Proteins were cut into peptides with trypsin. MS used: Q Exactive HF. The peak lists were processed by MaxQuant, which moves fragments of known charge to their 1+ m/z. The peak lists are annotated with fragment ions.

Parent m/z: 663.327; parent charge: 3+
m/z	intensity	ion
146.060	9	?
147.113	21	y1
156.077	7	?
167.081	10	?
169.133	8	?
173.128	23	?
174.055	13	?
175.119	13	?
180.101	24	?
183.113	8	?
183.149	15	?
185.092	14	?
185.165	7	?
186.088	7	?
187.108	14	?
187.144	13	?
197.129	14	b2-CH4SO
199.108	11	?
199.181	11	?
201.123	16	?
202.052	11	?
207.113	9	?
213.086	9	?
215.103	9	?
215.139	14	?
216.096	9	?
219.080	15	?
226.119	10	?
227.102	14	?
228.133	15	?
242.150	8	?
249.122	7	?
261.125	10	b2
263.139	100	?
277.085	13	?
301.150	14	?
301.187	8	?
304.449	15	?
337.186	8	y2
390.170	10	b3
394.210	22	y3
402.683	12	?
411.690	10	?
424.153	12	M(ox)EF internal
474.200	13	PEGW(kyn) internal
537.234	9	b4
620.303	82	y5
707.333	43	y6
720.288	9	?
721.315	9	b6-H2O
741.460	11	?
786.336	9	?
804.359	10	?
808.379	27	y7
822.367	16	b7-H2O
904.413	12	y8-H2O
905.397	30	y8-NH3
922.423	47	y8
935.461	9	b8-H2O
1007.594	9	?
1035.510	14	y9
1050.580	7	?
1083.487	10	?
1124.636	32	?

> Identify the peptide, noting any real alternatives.
IM(ox)EFTTTLLNTSPEGW(kyn)K
How sure: fairly confident, 90%